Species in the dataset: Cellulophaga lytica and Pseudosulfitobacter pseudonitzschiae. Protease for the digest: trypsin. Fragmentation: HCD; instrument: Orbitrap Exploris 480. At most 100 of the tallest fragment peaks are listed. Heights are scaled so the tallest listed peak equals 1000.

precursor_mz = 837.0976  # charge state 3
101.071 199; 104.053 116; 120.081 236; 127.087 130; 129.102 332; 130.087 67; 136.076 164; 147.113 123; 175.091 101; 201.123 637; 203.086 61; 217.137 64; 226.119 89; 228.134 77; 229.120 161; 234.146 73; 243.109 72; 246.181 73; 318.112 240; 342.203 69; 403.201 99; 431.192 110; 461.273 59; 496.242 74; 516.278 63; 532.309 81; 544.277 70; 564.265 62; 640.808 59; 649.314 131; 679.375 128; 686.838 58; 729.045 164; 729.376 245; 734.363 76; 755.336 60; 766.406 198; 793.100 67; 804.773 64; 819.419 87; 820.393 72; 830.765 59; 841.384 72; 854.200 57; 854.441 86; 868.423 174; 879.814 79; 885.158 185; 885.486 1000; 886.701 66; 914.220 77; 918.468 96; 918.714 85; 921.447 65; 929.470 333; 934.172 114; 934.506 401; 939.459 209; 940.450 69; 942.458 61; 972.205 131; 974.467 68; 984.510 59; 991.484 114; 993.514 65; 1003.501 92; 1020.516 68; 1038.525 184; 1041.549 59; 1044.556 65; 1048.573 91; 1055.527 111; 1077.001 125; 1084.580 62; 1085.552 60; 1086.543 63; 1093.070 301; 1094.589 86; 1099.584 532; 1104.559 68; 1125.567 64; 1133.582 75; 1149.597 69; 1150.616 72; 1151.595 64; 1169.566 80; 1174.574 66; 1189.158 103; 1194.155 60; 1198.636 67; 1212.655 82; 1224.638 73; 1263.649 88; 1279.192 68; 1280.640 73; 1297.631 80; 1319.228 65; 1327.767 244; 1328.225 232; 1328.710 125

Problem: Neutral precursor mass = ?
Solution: 2508.271 Da. Working: subtract the proton mass 1.00728 from the m/z, then multiply by 3.

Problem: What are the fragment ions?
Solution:
101.071 → Q immonium
104.053 → M immonium
120.081 → F immonium
129.102 → y1-H2O
130.087 → y1-NH3
136.076 → Y immonium
147.113 → y1
228.134 → b3
234.146 → y2
461.273 → y4
532.309 → y5
679.375 → y6
766.406 → y7
841.384 → b8
929.470 → y8
1020.516 → y18-NH3^2+
1055.527 → b10
1093.070 → y19^2+
1099.584 → y10
1169.566 → b11
1212.655 → y11
1297.631 → b12

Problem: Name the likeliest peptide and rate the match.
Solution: {"GIGPQMEQTLNQIGIYSFAQVSK": "99%"}